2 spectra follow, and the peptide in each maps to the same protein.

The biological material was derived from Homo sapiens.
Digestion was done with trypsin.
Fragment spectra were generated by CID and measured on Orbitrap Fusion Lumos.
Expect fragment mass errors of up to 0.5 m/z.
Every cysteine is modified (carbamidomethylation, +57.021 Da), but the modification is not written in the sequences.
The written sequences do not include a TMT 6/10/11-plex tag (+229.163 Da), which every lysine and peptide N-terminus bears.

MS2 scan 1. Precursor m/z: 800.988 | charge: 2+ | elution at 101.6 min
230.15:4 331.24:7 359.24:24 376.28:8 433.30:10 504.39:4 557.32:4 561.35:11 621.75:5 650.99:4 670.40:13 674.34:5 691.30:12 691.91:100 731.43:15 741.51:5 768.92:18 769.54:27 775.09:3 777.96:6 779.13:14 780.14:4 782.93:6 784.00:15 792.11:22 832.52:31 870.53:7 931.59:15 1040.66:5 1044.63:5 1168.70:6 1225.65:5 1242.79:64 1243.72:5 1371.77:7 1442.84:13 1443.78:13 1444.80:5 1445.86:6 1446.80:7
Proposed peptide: EPTLVTGLQGK
Assignment confidence: near certain
Other contenders: n/a
Fragment ions: a1 (331.24); b1 (359.24); y1 (376.28); y2 (433.30); b3 (557.32); y3 (561.35); b4 (670.40); y4 (674.34); y5 (731.43); a5 (741.51); b5 (769.54); parent-H2O++ (792.11); y6 (832.52); b6 (870.53); y7 (931.59); b8 (1040.66); y8 (1044.63); b9 (1168.70); y10 (1242.79); y10 M+1 (1243.72)

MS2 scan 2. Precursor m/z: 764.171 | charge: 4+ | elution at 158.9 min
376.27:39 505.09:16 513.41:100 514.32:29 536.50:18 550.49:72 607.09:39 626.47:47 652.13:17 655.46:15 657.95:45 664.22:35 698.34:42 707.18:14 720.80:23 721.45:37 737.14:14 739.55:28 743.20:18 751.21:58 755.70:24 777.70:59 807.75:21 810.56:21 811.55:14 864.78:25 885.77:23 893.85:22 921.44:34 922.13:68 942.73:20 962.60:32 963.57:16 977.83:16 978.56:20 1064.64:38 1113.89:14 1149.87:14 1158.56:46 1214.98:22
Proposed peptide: QLLAFCHINNISENSSSVALLHK
Assignment confidence: near certain
Other contenders: n/a
Fragment ions: y1 (376.27); y2 (513.41); y2 M+1 (514.32); b7++ (550.49); b8++ (607.09); y3 (626.47); b4 (655.46); b9++ (664.22); b10++ (720.80); y4 (739.55); y12++ (751.21); b11++ (777.70); y13++ (807.75); y5 (810.56); y5 M+1 (811.55); y14++ (864.78); b13++ (885.77); b22+++ or y22-H2O+++ (893.85); y15++ (921.44); b14++ (942.73); b6 (962.60); b6 M+1 (963.57); b19++ (1158.56); b20++ (1214.98)

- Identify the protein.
  Probable E3 ubiquitin-protein ligase HERC1 (HERC1, Q15751).